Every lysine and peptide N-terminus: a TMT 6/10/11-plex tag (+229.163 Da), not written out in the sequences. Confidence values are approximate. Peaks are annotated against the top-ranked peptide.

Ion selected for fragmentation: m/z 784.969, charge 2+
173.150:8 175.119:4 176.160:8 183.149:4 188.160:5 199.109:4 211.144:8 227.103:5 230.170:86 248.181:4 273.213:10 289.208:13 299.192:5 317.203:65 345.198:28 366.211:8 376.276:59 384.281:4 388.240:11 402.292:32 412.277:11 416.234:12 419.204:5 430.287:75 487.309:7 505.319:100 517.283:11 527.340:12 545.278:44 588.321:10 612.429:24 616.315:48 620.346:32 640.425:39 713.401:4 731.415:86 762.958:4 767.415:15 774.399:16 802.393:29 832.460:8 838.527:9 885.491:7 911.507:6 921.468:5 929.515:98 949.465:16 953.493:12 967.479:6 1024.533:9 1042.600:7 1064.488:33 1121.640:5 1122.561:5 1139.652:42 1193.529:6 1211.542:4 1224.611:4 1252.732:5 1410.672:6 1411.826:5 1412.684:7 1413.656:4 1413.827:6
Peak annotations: [(376.276, "y1 +K"), (505.319, "y2 +E"), (731.415, "y4 +PE"), (832.460, "y5 +T"), (929.515, "y6 +P"), (1042.600, "y7 +L"), (1139.652, "y8 +P"), (1252.732, "y9 +L"), (317.203, "b1 +S"), (430.287, "b2 +L"), (527.340, "b3 +P"), (640.425, "b4 +L"), (838.527, "b6 +PT"), (487.309, "y2-H2O"), (713.401, "y4-H2O"), (911.507, "y6-H2O"), (1121.640, "y8-H2O"), (412.277, "b2-H2O"), (289.208, "a1"), (402.292, "a2"), (612.429, "a4"), (183.149, "LP-CO internal"), (199.109, "PT internal"), (211.144, "LP internal"), (227.103, "PE internal"), (230.170, "intact tag")]
Shortlist: {"SLPLPTPEEK": "confident"}
Modifications: only the fixed ones | Matched intensity: 64% | Observed mass: 1567.923 Da

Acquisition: The specimen is from Canis lupus familiaris. Recorded for this sample: strain: MDCK-II. Cleavage enzyme: trypsin. Source instrument: Orbitrap Fusion Lumos.